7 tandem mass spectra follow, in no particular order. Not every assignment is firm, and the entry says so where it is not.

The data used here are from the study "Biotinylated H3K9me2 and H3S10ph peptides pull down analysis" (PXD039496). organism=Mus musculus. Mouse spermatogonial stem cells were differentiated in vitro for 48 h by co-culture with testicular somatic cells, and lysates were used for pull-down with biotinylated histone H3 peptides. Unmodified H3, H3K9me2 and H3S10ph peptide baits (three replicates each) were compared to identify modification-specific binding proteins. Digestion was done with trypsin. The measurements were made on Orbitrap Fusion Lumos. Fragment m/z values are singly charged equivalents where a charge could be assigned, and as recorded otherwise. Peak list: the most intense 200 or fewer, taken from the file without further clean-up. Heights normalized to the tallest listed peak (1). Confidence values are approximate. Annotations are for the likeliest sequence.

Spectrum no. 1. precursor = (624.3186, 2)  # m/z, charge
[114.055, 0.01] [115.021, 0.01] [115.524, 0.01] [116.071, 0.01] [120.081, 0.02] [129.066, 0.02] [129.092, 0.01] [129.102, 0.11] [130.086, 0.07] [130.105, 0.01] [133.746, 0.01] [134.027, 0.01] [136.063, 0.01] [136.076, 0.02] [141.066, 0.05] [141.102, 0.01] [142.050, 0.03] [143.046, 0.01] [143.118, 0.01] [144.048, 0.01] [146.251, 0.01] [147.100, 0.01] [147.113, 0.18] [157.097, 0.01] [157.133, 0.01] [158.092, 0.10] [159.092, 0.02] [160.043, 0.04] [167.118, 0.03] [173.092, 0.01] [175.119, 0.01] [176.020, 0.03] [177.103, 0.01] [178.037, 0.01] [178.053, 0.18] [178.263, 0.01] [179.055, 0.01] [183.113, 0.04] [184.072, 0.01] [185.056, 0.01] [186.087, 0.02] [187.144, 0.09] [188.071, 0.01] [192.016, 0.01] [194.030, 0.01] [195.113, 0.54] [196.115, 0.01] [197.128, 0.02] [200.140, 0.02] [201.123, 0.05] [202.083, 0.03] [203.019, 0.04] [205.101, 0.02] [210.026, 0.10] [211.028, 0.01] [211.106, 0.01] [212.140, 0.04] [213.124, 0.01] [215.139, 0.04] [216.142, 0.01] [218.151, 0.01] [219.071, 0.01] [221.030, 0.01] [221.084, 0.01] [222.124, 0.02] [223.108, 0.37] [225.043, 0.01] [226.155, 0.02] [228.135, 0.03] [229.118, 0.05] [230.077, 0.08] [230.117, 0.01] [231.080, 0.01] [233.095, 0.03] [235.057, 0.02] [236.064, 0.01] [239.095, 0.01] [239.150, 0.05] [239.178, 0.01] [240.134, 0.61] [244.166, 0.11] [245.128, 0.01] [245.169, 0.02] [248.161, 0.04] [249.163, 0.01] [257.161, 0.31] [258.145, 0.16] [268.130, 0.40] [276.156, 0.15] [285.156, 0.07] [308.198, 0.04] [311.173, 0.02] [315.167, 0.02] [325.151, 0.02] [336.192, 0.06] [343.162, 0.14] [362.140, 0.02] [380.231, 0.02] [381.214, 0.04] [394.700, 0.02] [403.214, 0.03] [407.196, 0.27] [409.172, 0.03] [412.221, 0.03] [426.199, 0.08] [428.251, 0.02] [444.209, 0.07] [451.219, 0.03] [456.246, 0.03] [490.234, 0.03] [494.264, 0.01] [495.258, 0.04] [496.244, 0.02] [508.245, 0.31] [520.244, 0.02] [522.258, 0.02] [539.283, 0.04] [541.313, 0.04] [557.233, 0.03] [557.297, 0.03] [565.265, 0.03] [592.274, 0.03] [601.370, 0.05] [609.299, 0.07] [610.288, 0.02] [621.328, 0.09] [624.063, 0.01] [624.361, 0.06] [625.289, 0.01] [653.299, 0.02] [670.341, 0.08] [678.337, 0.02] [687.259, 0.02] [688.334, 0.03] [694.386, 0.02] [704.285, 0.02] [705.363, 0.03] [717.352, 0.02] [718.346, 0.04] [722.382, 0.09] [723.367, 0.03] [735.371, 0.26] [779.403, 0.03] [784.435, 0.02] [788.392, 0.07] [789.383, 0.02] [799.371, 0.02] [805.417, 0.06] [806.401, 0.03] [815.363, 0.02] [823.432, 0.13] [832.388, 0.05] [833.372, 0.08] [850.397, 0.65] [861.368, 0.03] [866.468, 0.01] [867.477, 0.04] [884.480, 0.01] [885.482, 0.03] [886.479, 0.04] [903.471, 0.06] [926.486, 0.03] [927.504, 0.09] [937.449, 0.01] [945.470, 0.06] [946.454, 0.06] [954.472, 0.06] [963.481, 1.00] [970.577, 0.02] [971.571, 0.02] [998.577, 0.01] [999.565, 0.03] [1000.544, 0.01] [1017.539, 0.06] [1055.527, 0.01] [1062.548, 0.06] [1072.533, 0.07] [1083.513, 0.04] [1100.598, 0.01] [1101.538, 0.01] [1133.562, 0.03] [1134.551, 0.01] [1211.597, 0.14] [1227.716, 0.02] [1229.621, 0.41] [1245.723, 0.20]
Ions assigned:
y8+	963.48
y7+	850.40
b2-NH3+	268.13
y4+	508.25
a2+	257.16
y3+	407.20
y6+	735.37
y1+	147.11
y2-H2O+	258.15
y2+	276.16
int(LDN)	343.16
b7-H2O+	823.43
y1-H2O+	129.10
a1+	158.09
y5+	621.33
int(LT-CO)	187.14
b6-H2O+	722.38
int(DN)	230.08
y7-NH3+	833.37
b5-H2O+	609.30
int(DNLT)	444.21
y1-NH3+	130.09
b2+	285.16
y9+	1062.55
y8-NH3+	946.45
b8-H2O+	954.47
y8-H2O+	945.47
int(LD)	229.12
int(LD-CO)	201.12
y7-H2O+	832.39
b9-H2O+	1083.51
b3-NH3+	381.21
int(LT)	215.14
b4-H2O+	495.26
y6-NH3+	718.35
int(TM)	233.10
int(NL)	228.14
y4-H2O+	490.23
int(DN-CO)	202.08
int(LDNL)	456.25
b6-NH3+	723.37
int(TME)	362.14
b3-H2O+	380.23
int(NL-CO)	200.14
b4-NH3+	496.24
b5-NH3+	610.29
int(TM-CO)	205.10
int(LT-H2O)	197.13
b1+	186.09
int(DN) 13C	231.08
y1-H2O+ 13C	130.11
int(LT) 13C	216.14
Top hit: [Carbamidomethyl]-QVLDNLTMEK
Estimated confidence: more likely than not
Also possible: none found

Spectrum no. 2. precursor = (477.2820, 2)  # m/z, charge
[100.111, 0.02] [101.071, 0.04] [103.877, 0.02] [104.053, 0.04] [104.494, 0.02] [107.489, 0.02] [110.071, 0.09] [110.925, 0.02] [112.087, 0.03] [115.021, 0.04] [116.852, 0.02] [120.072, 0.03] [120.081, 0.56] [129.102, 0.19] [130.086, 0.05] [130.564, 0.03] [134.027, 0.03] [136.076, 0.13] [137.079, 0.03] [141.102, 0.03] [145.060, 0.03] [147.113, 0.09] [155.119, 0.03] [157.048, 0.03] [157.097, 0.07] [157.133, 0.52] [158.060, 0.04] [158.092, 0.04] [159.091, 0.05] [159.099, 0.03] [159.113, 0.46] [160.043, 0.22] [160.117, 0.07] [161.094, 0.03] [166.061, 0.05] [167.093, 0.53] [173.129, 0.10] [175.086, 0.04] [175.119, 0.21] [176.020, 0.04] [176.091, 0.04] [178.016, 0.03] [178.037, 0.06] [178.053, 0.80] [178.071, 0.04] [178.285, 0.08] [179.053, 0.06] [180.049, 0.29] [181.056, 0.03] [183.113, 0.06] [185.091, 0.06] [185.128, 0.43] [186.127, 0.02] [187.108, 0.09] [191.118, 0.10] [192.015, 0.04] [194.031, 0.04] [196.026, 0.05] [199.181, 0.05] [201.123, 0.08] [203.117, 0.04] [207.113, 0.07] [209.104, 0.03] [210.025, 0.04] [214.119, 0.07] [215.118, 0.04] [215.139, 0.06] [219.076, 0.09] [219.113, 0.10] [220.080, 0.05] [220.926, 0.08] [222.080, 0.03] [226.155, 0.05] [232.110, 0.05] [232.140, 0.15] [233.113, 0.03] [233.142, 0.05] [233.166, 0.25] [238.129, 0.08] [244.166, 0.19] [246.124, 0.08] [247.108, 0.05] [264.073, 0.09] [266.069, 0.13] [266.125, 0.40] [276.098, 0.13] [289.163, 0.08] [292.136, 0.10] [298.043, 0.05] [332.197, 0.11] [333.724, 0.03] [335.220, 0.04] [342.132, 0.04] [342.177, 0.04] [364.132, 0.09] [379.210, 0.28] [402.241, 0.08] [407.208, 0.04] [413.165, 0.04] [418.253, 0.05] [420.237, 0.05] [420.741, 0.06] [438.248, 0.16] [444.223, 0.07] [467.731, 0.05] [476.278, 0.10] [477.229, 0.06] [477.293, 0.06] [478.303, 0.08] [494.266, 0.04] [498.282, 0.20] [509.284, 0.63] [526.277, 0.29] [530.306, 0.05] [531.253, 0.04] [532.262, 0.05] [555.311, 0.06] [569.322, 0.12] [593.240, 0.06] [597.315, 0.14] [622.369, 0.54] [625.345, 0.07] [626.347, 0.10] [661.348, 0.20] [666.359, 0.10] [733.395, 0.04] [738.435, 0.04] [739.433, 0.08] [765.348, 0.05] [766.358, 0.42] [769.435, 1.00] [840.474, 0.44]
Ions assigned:
y6+	769.44
y4+	509.28
immonium F	120.08
y5+	622.37
a2+	157.13
y7+	840.47
b2+	185.13
int(FIAH[Carbamidomethyl])	526.28
int(IAH[Carbamidomethyl])	379.21
y2+	244.17
y1-H2O+	129.10
y3+	438.25
b3+	332.20
immonium H	110.07
y1+	147.11
y7++	420.74
y1-NH3+	130.09
y3-H2O+	420.24
y2-H2O+	226.16
Top hit: LAFIAH[Carbamidomethyl]PK
Estimated confidence: highly likely
Also possible: none found
Precursor error: +0.0 ppm; Bonds covered: 7 of 7

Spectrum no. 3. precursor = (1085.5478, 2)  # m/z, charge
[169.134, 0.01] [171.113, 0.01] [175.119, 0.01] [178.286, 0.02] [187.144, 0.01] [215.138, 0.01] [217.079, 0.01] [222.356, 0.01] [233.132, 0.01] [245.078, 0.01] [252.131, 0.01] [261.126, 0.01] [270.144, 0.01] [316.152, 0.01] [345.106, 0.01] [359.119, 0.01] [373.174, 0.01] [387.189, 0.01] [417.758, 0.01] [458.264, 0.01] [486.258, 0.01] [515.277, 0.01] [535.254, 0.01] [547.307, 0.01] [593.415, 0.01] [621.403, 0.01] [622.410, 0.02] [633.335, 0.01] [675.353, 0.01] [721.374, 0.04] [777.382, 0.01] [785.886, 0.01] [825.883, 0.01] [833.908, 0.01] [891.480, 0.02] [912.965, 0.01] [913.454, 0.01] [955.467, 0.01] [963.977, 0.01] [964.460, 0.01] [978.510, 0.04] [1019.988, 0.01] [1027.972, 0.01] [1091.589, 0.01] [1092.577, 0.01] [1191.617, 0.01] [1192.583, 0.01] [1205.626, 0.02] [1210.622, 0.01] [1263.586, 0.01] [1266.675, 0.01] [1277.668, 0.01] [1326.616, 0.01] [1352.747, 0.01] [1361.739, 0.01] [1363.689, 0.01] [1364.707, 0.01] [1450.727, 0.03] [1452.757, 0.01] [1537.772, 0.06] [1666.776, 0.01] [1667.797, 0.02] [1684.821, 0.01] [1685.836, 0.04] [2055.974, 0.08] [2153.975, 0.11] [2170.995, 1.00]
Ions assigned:
y16+	1537.77
y10+	978.51
y7+	721.37
y15+	1450.73
y9+	891.48
y12+	1205.63
y17-NH3+	1667.80
y17+	1684.82
b4+	387.19
y4-H2O+	458.26
y11+	1091.59
b6+	633.34
b5+	486.26
y14+	1363.69
b2+	171.11
b12+	1192.58
y5+	547.31
y17-H2O++	833.91
Top hit: GITDVFSSSANLSGISSAESLK
Estimated confidence: highly likely
Also possible: none found
Precursor error: +0.4 ppm; Bonds covered: 12 of 21; Protein match: Ovalbumin (SERPINB14, P01012)

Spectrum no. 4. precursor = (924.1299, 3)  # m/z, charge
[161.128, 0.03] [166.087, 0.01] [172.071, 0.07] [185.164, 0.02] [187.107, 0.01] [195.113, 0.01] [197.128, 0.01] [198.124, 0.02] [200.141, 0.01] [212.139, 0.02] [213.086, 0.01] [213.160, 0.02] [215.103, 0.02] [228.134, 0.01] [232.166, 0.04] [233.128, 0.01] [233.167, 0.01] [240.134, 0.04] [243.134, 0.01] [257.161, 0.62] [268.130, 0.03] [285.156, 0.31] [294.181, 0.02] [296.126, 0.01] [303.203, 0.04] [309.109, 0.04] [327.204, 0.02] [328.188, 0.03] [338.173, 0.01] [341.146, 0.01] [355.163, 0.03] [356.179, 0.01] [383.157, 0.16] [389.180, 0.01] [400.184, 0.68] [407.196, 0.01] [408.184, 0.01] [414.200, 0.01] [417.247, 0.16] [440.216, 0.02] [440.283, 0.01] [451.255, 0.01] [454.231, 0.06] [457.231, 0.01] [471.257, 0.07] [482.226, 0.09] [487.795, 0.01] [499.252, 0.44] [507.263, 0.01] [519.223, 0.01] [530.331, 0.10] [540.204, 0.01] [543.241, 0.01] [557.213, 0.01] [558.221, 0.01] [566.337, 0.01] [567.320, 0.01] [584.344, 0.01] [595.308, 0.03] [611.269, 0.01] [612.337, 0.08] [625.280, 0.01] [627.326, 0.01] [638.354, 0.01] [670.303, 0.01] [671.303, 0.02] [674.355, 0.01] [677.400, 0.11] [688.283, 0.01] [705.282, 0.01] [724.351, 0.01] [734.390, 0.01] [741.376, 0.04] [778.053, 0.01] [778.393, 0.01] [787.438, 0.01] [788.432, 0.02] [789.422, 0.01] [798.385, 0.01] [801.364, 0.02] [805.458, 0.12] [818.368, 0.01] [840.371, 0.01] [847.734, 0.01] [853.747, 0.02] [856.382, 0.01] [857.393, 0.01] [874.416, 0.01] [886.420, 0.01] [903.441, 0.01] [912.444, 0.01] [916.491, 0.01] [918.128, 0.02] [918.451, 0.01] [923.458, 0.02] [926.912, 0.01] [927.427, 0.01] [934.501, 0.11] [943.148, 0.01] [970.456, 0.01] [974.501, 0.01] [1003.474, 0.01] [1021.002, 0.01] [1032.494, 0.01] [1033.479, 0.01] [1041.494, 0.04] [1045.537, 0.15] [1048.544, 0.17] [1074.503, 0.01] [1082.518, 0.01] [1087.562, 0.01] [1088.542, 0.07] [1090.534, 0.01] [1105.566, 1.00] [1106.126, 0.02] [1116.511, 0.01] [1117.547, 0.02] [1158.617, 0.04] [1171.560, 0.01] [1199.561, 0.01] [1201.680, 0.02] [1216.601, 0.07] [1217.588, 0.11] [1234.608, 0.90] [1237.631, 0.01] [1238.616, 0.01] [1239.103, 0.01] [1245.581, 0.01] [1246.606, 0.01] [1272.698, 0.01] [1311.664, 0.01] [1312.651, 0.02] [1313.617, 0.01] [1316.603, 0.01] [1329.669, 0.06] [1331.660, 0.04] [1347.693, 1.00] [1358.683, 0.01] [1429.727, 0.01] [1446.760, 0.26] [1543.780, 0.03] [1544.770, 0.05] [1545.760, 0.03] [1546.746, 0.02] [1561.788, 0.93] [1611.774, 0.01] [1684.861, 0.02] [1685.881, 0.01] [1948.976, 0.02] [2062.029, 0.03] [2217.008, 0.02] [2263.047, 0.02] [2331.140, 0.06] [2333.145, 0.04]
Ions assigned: none made
Top hit: unknown

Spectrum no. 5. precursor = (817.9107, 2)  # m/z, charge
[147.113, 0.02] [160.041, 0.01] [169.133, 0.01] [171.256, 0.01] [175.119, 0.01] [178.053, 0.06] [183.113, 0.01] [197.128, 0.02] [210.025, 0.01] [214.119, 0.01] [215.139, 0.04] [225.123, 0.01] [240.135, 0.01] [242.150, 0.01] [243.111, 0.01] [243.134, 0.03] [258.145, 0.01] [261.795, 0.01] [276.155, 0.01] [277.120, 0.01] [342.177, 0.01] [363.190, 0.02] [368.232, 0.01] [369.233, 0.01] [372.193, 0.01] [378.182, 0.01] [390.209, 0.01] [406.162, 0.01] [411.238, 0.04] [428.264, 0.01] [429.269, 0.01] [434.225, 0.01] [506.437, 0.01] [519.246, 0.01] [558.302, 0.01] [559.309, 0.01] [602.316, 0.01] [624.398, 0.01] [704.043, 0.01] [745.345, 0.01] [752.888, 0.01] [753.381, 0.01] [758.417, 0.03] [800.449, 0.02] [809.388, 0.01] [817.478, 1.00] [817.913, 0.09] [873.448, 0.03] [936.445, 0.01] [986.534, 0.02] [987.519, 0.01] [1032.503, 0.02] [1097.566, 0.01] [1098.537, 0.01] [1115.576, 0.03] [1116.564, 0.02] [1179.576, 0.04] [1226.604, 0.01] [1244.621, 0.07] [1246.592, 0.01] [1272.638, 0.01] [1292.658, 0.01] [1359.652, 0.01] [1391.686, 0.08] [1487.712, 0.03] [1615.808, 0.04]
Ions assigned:
y12+	1391.69
y11+	1244.62
a2+	215.14
b2+	243.13
y8+	873.45
y7+	758.42
y10+	1115.58
b13+	1487.71
y1+	147.11
y9+	986.53
b8+	1032.50
y3+	363.19
int(FE)	277.12
y6+	602.32
y11-H2O+	1226.60
y2-H2O+	258.15
b4+	519.25
int(FEE)	406.16
y10-NH3+	1098.54
b3-H2O+	372.19
y10-H2O+	1097.57
b2-H2O+	225.12
b3+	390.21
int(PAA)	240.14
y13++	752.89
y2+	276.16
y4+	434.23
Top hit: ELFEELDRPAASEK at M+1
Estimated confidence: almost certain
Also possible: none found
Bonds covered: 12 of 13; Protein match: DEAH (Asp-Glu-Ala-His) box polypeptide 37 (Dhx37, Q6NZL1)

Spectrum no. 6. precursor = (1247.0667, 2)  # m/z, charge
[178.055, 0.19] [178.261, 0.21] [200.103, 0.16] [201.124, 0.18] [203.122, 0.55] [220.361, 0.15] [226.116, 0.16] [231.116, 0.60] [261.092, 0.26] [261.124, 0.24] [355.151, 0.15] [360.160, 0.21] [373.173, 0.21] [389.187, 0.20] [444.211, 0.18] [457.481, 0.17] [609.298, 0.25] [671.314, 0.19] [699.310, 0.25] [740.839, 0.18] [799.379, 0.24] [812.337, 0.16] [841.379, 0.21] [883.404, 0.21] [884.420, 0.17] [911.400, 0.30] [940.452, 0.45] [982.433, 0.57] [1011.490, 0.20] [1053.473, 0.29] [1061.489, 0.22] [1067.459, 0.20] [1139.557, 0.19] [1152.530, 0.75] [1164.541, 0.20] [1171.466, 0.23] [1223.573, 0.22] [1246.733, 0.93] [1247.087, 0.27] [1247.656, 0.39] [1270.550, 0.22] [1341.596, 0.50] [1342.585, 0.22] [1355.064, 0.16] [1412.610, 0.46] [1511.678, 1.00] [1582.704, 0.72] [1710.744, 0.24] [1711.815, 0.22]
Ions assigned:
b14+	1511.68
y12+	1152.53
b15+	1582.70
b2+	231.12
y10+	982.43
a2+	203.12
b12+	1341.60
b13+	1412.61
y9+	911.40
y6+	609.30
int(PYSDHV)	699.31
b16+	1710.74
int(PY)	261.12
b10+	1171.47
b11+	1270.55
y13+	1223.57
b3+	360.16
int(GSDL)	373.17
b23++	1164.54
int(AQ)	200.10
Top hit: VMEPDPYSDHVAAVAQSSAGSDLF
Estimated confidence: highly likely
Also possible: none found
Precursor error: +0.9 ppm; Bonds covered: 11 of 23; Protein match: WD repeat-containing protein 75 (Wdr75, Q3U821)

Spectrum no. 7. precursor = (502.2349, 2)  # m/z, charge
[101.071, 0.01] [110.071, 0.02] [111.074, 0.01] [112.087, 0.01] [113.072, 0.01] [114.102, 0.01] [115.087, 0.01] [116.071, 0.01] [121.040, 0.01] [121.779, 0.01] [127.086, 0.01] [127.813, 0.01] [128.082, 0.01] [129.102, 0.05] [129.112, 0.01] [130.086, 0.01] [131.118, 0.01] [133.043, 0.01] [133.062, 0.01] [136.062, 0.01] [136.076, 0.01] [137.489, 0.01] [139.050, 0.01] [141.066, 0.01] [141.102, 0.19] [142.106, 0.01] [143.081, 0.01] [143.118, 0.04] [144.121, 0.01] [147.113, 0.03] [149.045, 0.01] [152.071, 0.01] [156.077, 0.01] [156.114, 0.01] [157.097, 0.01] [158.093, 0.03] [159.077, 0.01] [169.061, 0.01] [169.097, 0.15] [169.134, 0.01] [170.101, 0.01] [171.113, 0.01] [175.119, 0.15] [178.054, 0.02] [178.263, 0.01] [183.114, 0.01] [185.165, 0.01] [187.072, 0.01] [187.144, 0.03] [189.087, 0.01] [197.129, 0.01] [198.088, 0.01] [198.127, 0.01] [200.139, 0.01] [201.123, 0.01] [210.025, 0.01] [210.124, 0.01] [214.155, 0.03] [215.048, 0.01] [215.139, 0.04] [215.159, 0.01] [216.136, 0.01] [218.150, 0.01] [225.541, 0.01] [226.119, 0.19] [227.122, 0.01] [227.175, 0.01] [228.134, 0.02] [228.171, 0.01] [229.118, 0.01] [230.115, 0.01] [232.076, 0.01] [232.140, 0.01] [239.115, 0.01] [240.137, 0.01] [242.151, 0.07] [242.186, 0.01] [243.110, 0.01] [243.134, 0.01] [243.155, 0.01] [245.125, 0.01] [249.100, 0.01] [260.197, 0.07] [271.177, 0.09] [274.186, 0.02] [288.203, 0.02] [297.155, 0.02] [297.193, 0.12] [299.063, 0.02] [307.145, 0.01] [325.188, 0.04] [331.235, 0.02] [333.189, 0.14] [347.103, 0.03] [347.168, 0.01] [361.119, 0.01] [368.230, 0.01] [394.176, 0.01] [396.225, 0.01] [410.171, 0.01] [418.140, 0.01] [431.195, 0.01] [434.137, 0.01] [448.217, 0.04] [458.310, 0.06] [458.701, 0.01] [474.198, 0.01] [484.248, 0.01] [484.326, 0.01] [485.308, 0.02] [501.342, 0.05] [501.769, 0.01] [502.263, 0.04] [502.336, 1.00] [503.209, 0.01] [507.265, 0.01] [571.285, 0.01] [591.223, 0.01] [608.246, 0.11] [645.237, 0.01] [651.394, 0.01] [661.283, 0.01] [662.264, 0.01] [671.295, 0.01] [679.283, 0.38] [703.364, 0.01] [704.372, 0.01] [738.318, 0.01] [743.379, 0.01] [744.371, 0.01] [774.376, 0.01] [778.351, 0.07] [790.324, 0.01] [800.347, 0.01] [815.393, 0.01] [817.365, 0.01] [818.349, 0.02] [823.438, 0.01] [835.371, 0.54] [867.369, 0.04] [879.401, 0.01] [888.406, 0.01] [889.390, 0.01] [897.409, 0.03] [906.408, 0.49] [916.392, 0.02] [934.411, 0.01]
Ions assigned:
y8+	835.37
y9+	906.41
y6+	679.28
a2+	141.10
b3+	226.12
b2+	169.10
y1+	175.12
y3+	333.19
a4+	297.19
y5+	608.25
y7+	778.35
int(GV-CO)	129.10
b4+	325.19
y4+	448.22
int(VA-CO)	143.12
y1-NH3+	158.09
int(AC[Carbamidomethyl]D)	347.10
y8-NH3+	818.35
int(AGV)	228.13
y2-NH3+	245.13
y5-NH3+	591.22
a5+	368.23
int(AC[Carbamidomethyl])	232.08
y8-H2O+	817.37
b5+	396.23
y9-H2O+	888.41
int(GV)	157.10
immonium R-NH3	112.09
y9-NH3+	889.39
int(AS-H2O)	141.07
a2+ 13C	142.11
int(AC[Carbamidomethyl]DA)	418.14
immonium R	129.11
b3+ 13C	227.12
immonium C(cam)	133.04
int(AS)	159.08
int(DA)	187.07
int(VA-CO) 13C	144.12
b2+ 13C	170.10
int(C[Carbamidomethyl]DAS)	434.14
int(VA)	171.11
a3+	198.13
Top hit: PAGVAC[Carbamidomethyl]DASR
Estimated confidence: almost certain
Also possible: none found
Precursor error: -0.0 ppm; Bonds covered: 8 of 9; Protein match: E3 ubiquitin-protein ligase TRIM71 (Trim71, Q1PSW8)